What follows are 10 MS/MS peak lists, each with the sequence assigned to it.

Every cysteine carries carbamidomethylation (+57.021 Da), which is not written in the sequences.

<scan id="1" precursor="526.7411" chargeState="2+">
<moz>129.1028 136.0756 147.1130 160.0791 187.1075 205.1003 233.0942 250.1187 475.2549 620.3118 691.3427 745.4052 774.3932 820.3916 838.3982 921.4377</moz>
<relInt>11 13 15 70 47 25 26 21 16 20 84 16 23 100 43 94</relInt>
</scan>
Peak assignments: y1 at 147.1130 | y5 at 620.3118 | y6 at 691.3427 | y7 at 820.3916 | y8 at 921.4377 | b2 at 233.0942 | y1-H2O at 129.1028 | a2 at 205.1003
Call: MTEACEALK
P(correct): 0.99

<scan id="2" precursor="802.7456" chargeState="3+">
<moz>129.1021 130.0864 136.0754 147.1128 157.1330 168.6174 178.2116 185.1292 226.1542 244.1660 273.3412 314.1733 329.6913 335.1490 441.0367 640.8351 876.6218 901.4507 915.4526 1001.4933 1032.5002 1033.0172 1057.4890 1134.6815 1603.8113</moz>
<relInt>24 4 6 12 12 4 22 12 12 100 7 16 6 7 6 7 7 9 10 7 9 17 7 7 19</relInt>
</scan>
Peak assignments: y1 at 147.1128 | y2 at 244.1660 | b2 at 185.1292 | b3 at 314.1733 | b16^2 at 915.4526 | b18^2 at 1032.5002 | y1-H2O at 129.1021 | y1-NH3 at 130.0864 | y2-H2O at 226.1542 | a2 at 157.1330 | immonium Y at 136.0754
Call: LAELEKEEDLRM[+15.9949]EGGLYAVPK
P(correct): 0.90

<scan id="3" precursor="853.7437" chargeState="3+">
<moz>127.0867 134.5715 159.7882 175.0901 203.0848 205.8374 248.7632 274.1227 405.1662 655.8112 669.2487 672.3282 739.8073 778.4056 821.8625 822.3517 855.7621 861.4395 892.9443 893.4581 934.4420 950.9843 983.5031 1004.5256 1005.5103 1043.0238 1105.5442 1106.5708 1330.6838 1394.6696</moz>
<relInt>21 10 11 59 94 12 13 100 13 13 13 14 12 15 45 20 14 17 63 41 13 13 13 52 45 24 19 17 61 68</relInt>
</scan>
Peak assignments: y6 at 778.4056 | y8 at 1004.5256 | y9 at 1105.5442 | y12 at 1394.6696 | y16^2 at 892.9443 | b2 at 203.0848 | b3 at 274.1227 | b4 at 405.1662 | y12-CH4SO at 1330.6838 | y17-H2O^2 at 934.4420 | a2 at 175.0901
Call: AMAMATPTPGHVAAM[+15.9949]TPEQLQAYR
P(correct): 0.90

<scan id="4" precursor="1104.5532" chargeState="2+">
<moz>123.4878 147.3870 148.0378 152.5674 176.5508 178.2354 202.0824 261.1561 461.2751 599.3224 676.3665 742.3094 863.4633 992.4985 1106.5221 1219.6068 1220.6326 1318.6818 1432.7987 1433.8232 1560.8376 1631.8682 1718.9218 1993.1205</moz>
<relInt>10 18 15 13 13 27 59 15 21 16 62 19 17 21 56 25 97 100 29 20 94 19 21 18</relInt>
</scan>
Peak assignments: y2 at 261.1561 | y4 at 461.2751 | y6 at 676.3665 | y10 at 1106.5221 | y11 at 1219.6068 | y12 at 1318.6818 | b2 at 202.0824
Call: NSSTTSAGALVIDESVNTSLNK
P(correct): 0.90

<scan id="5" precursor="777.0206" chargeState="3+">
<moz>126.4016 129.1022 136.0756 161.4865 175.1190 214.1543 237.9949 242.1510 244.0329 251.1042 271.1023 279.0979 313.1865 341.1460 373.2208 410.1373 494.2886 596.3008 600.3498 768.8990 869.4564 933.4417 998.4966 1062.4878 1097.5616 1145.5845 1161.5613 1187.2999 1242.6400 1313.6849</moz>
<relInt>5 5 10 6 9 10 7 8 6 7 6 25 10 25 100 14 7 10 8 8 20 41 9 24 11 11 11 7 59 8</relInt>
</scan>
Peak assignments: y1 at 175.1190 | y3 at 373.2208 | y5 at 600.3498 | y8 at 933.4417 | y9 at 1062.4878 | y10 at 1161.5613 | b2 at 279.0979 | b3 at 410.1373 | y9-CH4SO at 998.4966 | y10-CH4SO at 1097.5616 | a2 at 251.1042 | internal-PAGD at 341.1460 | immonium Y at 136.0756
Call: YDMYPAGDVGVVEGEM[+15.9949]NIPTR
P(correct): 0.90

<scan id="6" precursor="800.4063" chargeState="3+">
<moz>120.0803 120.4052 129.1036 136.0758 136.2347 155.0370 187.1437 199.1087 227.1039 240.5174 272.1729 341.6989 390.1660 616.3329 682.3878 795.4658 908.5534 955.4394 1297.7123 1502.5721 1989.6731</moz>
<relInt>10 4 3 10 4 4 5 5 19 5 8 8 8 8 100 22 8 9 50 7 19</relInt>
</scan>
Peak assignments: y2 at 272.1729 | y6 at 682.3878 | y6^2 at 341.6989 | y7 at 795.4658 | y8 at 908.5534 | y11 at 1297.7123 | b9 at 955.4394 | internal-PE-CO at 199.1087 | internal-PE at 227.1039 | internal-PEY at 390.1660 | internal-PEYIL at 616.3329 | immonium F at 120.0803 | immonium Y at 136.0758
Call: ALPNADCNVFPEYILPELAPR
P(correct): 0.90

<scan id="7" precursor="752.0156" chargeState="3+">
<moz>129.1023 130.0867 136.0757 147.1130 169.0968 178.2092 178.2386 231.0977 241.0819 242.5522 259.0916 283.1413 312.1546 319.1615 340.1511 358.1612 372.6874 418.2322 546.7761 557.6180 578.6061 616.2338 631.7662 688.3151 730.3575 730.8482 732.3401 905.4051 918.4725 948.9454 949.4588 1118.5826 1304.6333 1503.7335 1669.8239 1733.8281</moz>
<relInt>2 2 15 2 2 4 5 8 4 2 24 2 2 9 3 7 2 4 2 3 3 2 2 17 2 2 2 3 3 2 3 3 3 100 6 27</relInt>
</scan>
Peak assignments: y1 at 147.1130 | y3 at 319.1615 | y4 at 418.2322 | y8 at 918.4725 | y10 at 1118.5826 | y12 at 1304.6333 | y16 at 1733.8281 | y17^2 at 948.9454 | b2 at 259.0916 | b3 at 358.1612 | y1-H2O at 129.1023 | y1-NH3 at 130.0867 | y16-CH4SO at 1669.8239 | b2-H2O at 241.0819 | b3-H2O at 340.1511 | a2 at 231.0977 | internal-PA at 169.0968 | internal-PAN at 283.1413 | immonium Y at 136.0757
Call: EEVYPANM[+15.9949]ADLSHSLYVGDK
P(correct): 0.90

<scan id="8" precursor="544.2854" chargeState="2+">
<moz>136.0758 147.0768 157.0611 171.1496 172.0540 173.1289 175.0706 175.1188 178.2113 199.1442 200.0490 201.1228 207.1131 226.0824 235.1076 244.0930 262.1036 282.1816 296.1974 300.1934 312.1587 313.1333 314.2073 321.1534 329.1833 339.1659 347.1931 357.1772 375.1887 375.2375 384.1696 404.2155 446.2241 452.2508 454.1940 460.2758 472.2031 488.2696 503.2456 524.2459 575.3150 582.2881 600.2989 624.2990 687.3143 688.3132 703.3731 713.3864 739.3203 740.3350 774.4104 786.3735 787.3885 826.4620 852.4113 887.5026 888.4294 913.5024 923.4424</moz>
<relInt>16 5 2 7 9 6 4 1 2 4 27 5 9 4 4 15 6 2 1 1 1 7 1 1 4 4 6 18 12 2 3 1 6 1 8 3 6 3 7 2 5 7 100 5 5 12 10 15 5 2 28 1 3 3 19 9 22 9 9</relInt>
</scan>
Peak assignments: y4 at 446.2241 | y5 at 503.2456 | y6 at 600.2989 | y7 at 713.3864 | y8 at 826.4620 | y9 at 913.5024 | b2 at 175.0706 | b3 at 262.1036 | b4 at 375.1887 | b5 at 488.2696 | y6-H2O at 582.2881 | b2-H2O at 157.0611 | b3-H2O at 244.0930 | b4-H2O at 357.1772 | b10-H2O at 923.4424 | a2 at 147.0768 | a4 at 347.1931 | a5 at 460.2758 | internal-SL-CO at 173.1289 | internal-SL at 201.1228 | internal-SLI-H2O at 296.1974 | internal-SLI at 314.2073 | internal-PGPS at 339.1659 | internal-PGPSD at 454.1940
Call: SSSLIPGPSDK
P(correct): 0.99

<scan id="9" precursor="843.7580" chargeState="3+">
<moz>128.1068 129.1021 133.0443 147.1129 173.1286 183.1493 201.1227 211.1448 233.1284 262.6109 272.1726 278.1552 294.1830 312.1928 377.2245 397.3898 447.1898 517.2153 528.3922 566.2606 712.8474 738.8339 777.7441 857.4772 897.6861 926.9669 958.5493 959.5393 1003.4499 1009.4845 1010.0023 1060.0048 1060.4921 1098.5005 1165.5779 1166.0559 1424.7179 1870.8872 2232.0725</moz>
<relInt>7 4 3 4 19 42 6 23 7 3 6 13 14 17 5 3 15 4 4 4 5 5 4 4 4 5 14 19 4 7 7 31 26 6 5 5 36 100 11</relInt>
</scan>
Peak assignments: y1 at 147.1129 | y2 at 278.1552 | y3 at 377.2245 | y9 at 1098.5005 | y12 at 1424.7179 | y12^2 at 712.8474 | y16 at 1870.8872 | y17^2 at 1009.4845 | y18^2 at 1060.0048 | y19 at 2232.0725 | b2 at 201.1227 | y1-H2O at 129.1021 | a2 at 173.1286 | internal-PI-CO at 183.1493 | internal-PI at 211.1448 | internal-TPI-H2O at 294.1830 | internal-TPI at 312.1928 | internal-PYGE at 447.1898
Call: VTPITFPYGEPTKDDINYTVMK
P(correct): 0.90

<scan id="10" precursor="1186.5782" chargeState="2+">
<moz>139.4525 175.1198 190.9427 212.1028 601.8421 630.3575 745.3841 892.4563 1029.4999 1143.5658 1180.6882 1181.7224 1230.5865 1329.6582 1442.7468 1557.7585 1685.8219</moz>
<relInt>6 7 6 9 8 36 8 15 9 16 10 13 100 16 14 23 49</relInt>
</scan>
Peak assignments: y1 at 175.1198 | y6 at 630.3575 | y7 at 745.3841 | y8 at 892.4563 | y9 at 1029.4999 | y11 at 1143.5658 | y12 at 1230.5865 | y13 at 1329.6582 | y14 at 1442.7468 | y15 at 1557.7585 | y17 at 1685.8219 | b3-H2O at 212.1028
Call: ASALSEQGADLVSGGHFDAAAIER
P(correct): 0.90

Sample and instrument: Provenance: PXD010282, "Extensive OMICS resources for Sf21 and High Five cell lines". Organisms in this study: Spodoptera frugiperda and Trichoplusia ni. Digestion was done with trypsin. Where isotope peaks gave a fragment's charge, it was converted to its singly charged m/z.